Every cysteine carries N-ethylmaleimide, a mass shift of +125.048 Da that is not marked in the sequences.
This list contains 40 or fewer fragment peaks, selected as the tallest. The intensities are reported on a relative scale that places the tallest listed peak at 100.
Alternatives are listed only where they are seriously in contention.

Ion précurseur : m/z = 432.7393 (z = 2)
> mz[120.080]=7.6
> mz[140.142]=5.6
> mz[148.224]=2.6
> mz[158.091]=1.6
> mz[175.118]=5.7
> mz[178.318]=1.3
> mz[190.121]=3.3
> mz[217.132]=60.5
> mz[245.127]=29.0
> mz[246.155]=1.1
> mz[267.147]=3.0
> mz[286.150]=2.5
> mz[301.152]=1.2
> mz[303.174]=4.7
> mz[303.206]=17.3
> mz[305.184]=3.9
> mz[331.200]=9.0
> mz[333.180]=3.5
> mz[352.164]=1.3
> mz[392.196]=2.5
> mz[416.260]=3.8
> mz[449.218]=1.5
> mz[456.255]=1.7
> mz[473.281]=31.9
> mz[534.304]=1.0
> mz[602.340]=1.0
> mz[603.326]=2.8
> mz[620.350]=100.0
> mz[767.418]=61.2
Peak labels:
175.118: y1 +R
246.155: y2 +A
303.174: y3 +G
416.260: y4 +L
473.281: y5 +G
620.350: y6 +F
767.418: y7 +F
245.127: b2 +PF
392.196: b3 +F
449.218: b4 +G
158.091: y1-NH3
286.150: y3-NH3
456.255: y5-NH3
603.326: y6-NH3
217.132: a2
352.164: internal FFG
120.080: immonium F
Proposed sequence: PFFGLGAR
Confidence: high
Molecular formula: C42H61N11O9; Calculated mass: 863.4654 Da; Precursor mass error: -1.5 ppm; Intensity explained: 86%; Bond coverage: 7 of 7; Order taken from the database: none

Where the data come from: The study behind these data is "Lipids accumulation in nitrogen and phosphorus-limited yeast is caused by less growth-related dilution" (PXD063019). Organisms in this study: Yarrowia lipolytica and Rhodotorula toruloides. Experimental condition: strain: IFO0880; material: cells; method: label-free data-dependent acquisition, Orbitrap Fusion Lumos. The peptides come from proteins digested with trypsin. Fragmentation: HCD.